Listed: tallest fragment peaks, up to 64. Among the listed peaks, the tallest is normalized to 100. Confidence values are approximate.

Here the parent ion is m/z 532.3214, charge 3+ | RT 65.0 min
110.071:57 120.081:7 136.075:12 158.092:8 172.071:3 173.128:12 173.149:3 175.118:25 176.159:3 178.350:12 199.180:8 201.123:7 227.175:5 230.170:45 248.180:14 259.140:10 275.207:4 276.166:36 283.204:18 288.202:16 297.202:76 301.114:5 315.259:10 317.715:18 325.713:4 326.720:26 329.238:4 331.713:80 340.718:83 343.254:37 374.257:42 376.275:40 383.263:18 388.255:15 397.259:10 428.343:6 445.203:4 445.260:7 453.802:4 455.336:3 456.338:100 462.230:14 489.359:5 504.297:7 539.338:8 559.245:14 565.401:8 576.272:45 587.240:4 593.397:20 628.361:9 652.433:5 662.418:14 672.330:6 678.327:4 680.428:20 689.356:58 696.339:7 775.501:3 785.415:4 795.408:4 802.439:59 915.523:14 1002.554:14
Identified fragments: 175.118 y1 +R | 276.166 y2 +T | 462.230 y4 +GE | 576.272 y5 +N | 689.356 y6 +L | 802.439 y7 +L | 915.523 y8 +I | 1002.554 y9 +S | 343.254 b1 +[TMT6plex]-I | 456.338 b2 +L | 593.397 b3 +H | 297.202 b3 2+ | 680.428 b4 +S | 340.718 b4 2+ | 397.259 b5 2+ +I | 453.802 b6 2+ +L | 158.092 y1-NH3 | 259.140 y2-NH3 | 445.203 y4-NH3 | 559.245 y5-NH3 | 672.330 y6-NH3 | 785.415 y7-NH3 | 662.418 b4-H2O | 331.713 b4-H2O 2+ | 775.501 b5-H2O | 388.255 b5-H2O 2+ | 315.259 a1 | 428.343 a2 | 565.401 a3 | 652.433 a4 | 172.071 int(NG) | 173.128 int(SI-CO) | 199.180 int(IL-CO) | 201.123 int(SI) | 227.175 int(IL) | 301.114 int(NGE) | 110.071 imm(H) | 230.170 tag ion
Proposed sequence: [TMT6plex]-ILHSILLNGETR
Chance of being right: 99%
Close rivals: none
PTMs: a TMT 6/10/11-plex tag on the N-terminus
Molecular formula: C68[13C]4H124N19[15N]O20
Theoretical neutral mass: 1593.9405 Da
Precursor error: +1.2 ppm
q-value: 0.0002
Neutral mass: 1593.942 Da
Residues the ladder does not order: G9-E10

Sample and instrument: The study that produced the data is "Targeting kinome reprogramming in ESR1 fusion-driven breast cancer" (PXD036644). Organisms in this study: Homo sapiens and Mus musculus. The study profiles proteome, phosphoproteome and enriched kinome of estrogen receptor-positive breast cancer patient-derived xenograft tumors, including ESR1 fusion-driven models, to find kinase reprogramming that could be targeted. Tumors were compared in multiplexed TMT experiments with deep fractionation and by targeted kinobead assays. Conditions of this sample: material: patient-derived xenograft tumor; clinical group: ER-positive breast cancer; fraction: 04. The digesting enzyme was trypsin. Tandem mass spectra were obtained on LTQ Orbitrap by means of HCD fragmentation.